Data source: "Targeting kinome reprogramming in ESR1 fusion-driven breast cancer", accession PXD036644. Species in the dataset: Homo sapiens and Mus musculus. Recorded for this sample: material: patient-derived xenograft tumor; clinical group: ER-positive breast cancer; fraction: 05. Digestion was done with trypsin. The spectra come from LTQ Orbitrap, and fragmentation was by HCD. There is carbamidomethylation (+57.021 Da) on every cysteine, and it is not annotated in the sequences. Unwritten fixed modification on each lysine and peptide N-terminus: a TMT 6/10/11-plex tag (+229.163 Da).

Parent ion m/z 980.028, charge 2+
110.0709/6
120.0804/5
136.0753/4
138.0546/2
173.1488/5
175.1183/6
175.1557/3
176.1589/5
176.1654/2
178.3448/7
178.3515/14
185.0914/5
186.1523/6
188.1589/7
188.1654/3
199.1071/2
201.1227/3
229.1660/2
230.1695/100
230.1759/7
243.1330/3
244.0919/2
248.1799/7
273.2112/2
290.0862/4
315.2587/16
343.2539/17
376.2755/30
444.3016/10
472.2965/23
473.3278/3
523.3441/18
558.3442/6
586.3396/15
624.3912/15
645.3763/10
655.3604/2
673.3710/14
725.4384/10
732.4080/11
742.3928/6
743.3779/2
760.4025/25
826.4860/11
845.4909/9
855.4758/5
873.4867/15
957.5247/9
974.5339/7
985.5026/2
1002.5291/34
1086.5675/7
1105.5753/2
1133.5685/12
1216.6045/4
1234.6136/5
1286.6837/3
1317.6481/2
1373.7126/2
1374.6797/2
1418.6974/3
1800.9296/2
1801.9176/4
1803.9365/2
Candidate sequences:
  LENSSLEMTTTFK 0.99
Modified residues: only the fixed ones
Monoisotopic mass: 1958.0436 Da
Intensity explained: 81%
Cleavages seen: 12 of 12
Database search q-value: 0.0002
Observed mass: 1958.041 Da
Fragment assignments:
376.2755,y1
523.3441,y2
624.3912,y3
725.4384,y4
826.4860,y5
957.5247,y6
1086.5675,y7
1286.6837,y9
1373.7126,y10
343.2539,b1
472.2965,b2
586.3396,b3
673.3710,b4
760.4025,b5
873.4867,b6
1002.5291,b7
1133.5685,b8
1234.6136,b9
655.3604,b4-H2O
742.3928,b5-H2O
743.3779,b5-NH3
855.4758,b6-H2O
985.5026,b7-NH3
1216.6045,b9-H2O
1317.6481,b10-H2O
1418.6974,b11-H2O
315.2587,a1
444.3016,a2
558.3442,a3
645.3763,a4
732.4080,a5
845.4909,a6
974.5339,a7
1105.5753,a8
201.1227,internal-SL
243.1330,internal-LE
244.0919,internal-EN
120.0804,imm F
230.1695,intact tag